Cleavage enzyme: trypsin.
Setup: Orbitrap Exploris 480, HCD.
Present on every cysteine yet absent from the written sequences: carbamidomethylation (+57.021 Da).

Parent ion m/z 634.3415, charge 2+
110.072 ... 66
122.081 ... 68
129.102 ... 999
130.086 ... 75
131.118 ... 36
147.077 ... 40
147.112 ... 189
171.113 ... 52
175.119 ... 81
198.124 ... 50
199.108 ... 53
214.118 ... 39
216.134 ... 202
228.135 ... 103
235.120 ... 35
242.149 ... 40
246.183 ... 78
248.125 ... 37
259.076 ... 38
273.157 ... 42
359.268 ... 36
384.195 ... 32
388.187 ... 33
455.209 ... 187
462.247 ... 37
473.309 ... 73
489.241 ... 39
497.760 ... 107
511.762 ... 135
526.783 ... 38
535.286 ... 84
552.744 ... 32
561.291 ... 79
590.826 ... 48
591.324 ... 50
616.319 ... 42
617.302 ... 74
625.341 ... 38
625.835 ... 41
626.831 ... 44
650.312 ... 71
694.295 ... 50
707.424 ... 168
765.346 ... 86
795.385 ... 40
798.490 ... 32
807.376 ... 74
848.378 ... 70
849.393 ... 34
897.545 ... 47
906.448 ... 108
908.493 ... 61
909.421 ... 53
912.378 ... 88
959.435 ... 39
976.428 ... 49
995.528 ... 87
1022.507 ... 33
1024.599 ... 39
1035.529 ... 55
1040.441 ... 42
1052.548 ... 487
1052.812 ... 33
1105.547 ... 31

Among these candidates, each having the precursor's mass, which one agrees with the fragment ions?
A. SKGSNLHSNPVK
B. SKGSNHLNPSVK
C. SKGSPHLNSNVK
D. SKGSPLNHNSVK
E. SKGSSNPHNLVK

Candidate E: SKGSSNPHNLVK. For the b and y ions, the match counts are 12 for A, 12 for B, 12 for C, 12 for D and 18 for E.

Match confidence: secure
Explained peaks: 147.11 = y1, 246.18 = y2, 359.27 = y3, 473.31 = y4, 707.42 = y6, 908.49 = y8, 995.53 = y9, 1052.55 = y10, 526.78 = y10²⁺, 590.83 = y11²⁺, 216.13 = b2, 273.16 = b3, 795.39 = b8, 909.42 = b9, 455.21 = b9²⁺, 1022.51 = b10, 511.76 = b10²⁺, 561.29 = b11²⁺, 129.10 = y1-H2O, 130.09 = y1-NH3, 1035.53 = y10-NH3, 198.12 = b2-H2O, 199.11 = b2-NH3, 625.34 = p-H2O²⁺, 625.84 = p-NH3²⁺, 228.14 = internal-NL, 235.12 = internal-PH, 462.25 = internal-PHNL, 110.07 = Imm-H, 591.32 = y11²⁺+i